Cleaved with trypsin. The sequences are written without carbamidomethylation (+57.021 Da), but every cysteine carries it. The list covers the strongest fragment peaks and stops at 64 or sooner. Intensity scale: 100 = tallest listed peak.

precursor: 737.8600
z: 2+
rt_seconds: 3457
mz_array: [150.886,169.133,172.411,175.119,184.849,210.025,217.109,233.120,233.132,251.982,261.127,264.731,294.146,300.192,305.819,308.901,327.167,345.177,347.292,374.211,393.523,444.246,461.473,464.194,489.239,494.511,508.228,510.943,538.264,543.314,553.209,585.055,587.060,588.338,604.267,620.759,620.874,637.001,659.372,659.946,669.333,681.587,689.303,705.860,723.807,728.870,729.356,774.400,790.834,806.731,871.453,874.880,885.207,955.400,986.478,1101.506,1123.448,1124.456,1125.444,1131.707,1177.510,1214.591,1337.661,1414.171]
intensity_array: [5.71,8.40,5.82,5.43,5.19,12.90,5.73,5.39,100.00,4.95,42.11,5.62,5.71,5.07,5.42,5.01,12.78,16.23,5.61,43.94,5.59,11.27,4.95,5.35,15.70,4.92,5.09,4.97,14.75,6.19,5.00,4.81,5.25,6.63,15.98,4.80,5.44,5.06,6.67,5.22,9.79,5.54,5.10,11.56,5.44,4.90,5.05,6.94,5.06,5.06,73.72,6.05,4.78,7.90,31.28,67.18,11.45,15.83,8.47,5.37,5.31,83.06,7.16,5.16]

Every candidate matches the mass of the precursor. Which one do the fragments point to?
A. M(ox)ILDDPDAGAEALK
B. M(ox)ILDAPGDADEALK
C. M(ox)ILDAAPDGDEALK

Answer: A

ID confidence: 0.99
Ions assigned: a2 = 233.132, y12 = 1214.591, y9 = 871.453, y11 = 1101.506, b3 = 374.211, b2 = 261.127, y10 = 986.478, b5 = 604.267, b4 = 489.239, prec-CH4SO^2 = 705.860, y8 = 774.400, y7 = 659.372, y6 = 588.338